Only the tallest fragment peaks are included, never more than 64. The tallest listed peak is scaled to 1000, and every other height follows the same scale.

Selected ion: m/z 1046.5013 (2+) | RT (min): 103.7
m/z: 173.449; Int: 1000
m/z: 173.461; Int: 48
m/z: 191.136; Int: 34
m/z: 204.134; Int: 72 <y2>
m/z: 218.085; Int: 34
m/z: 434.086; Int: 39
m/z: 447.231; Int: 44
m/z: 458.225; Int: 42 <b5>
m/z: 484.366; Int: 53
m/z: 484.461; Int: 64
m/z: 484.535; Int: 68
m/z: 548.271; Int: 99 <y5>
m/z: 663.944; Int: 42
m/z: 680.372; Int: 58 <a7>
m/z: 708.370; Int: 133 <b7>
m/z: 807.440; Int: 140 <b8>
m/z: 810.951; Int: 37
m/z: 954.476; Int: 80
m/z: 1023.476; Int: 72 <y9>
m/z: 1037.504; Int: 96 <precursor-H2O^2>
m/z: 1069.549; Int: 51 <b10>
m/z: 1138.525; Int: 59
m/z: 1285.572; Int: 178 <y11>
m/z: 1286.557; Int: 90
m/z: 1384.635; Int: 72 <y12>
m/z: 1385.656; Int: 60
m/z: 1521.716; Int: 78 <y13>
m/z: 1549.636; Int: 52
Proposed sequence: LASGELHVFDTSTWTQDGK, probable
PTMs: none; Precursor mass error: -1.4 ppm; Share of listed intensity explained: 38%; Bond coverage: 7 of 18; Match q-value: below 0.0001; From protein: BMP family ABC transporter substrate-binding protein (ABID13_003432, A0AA41FG62); Position in protein: 365-383; Species: Enterocloster citroniae; Precursor neutral mass: 2090.988 Da

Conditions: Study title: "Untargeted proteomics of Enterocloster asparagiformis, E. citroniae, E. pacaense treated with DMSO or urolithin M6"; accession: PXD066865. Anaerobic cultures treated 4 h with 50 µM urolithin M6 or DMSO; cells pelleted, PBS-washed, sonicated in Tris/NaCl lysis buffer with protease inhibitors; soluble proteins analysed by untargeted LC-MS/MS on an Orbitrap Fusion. Experimental condition: material: cell lysate; treatment: vehicle (DMSO); time: 4 h. The proteins underwent trypsin digestion. What were the spectra measured on? Orbitrap Fusion.